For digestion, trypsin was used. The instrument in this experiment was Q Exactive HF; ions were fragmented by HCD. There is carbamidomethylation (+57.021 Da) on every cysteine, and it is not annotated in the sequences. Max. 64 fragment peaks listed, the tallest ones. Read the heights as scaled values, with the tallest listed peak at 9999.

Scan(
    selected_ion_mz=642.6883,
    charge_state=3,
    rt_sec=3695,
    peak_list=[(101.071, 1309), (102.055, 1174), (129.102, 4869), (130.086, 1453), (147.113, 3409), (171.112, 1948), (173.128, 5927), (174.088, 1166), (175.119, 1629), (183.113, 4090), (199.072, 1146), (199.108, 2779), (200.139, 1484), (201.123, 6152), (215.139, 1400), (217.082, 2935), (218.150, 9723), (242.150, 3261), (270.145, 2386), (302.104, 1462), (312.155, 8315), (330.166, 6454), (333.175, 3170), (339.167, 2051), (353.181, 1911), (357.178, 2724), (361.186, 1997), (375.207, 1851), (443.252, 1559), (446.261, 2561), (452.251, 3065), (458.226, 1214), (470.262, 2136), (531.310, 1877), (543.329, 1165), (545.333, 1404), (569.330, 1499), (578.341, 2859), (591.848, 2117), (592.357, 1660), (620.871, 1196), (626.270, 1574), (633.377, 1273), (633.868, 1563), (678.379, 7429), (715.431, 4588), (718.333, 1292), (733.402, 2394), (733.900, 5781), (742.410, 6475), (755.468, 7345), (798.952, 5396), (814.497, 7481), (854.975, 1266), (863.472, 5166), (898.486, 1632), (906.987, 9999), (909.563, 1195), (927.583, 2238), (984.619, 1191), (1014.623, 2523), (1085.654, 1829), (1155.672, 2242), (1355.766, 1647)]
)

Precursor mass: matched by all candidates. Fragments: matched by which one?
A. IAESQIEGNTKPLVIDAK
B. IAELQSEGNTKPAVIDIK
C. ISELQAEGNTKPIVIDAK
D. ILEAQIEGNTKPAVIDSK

C. Number of matched b and y ions: 11 for A, 6 for B, 18 for C and 2 for D.

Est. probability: 99%
Assigned peaks:
immonium Q 101.071
immonium E 102.055
y_1-H2O 129.102
y_1-NH3 130.086
y_1 147.113
a_2 173.128
b_2-H2O 183.113
internal SE-H2O 199.072
y_2-H2O 200.139
b_2 201.123
internal SE 217.082
y_2 218.150
internal LQ 242.150
b_3-H2O 312.155
b_3 330.166
y_3 333.175
b_4 443.252
y_4 446.261
internal SELQ 458.226
y_5 545.333
y_11-H2O 2+ 569.330
y_11 2+ 578.341
y_13 2+ 678.379
y_14-H2O 2+ 733.402
y_14-NH3 2+ 733.900
y_14 2+ 742.410
y_7 755.468
y_15 2+ 798.952
y_16 2+ 863.472
y_17 2+ 906.987
y_9 984.619
y_11 1155.672
y_13 1355.766
Another precursor seems to contribute: TPASIVAIRPMK (2+, m/z 642.38): b_2 199.108, b_3 270.145, b_4 357.178, y_3 375.207, b_5 470.262, y_4 531.310, y_6 715.431, y_7 814.497, y_8 927.583, y_10 1085.654